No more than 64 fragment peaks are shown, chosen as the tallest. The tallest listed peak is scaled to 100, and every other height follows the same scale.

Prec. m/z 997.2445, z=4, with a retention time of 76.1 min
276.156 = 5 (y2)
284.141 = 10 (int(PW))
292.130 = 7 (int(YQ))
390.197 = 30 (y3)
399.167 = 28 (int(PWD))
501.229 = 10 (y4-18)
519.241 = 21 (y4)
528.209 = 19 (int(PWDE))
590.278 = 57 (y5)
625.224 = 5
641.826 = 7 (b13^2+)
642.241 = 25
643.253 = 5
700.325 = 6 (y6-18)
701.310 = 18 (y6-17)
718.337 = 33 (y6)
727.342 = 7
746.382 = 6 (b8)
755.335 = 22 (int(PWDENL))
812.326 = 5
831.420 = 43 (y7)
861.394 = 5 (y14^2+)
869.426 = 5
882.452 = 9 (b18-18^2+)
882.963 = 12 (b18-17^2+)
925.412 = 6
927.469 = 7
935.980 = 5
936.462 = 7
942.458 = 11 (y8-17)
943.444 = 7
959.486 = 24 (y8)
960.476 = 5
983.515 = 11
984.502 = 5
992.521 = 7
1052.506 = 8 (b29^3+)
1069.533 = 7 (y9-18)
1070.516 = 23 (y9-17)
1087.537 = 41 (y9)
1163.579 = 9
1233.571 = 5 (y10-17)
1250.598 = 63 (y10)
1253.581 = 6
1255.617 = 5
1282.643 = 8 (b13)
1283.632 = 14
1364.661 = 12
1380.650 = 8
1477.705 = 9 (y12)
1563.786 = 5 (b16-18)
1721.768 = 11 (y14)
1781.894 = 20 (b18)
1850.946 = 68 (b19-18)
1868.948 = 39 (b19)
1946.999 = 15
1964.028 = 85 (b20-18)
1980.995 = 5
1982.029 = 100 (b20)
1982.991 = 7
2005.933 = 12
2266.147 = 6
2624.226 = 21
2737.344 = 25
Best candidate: KSSIAAGMIATHNPTTSLSLPWDENLYQQLQAENEK
Estimated confidence: fairly confident, 90%
Modified residues: none; Precursor error: -1.0 ppm; Bonds covered: 16 of 35; From protein: PCI domain-containing protein (SMACR_06143, A0A8S8ZEF2); Residues: 82-117; Observed mass: 3984.949 Da; Stretches of unproven order: K1-M8, I9-N13, P14-L18, P21-W22, D23-E24, N25-L26, E35-K36

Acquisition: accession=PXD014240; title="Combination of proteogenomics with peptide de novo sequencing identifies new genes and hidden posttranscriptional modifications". Organism(s): Sordaria macrospora. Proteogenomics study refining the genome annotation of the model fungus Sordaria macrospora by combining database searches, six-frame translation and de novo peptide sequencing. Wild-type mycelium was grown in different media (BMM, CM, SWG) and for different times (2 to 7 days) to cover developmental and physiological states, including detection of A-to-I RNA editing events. Sample conditions: strain: R19027 (wild type); genotype: wild type; genome: PRJNA391581; material: mycelium; time: 7 days; medium: BMM liquid medium; method: trypsin digestion, pH 8. Digest: trypsin.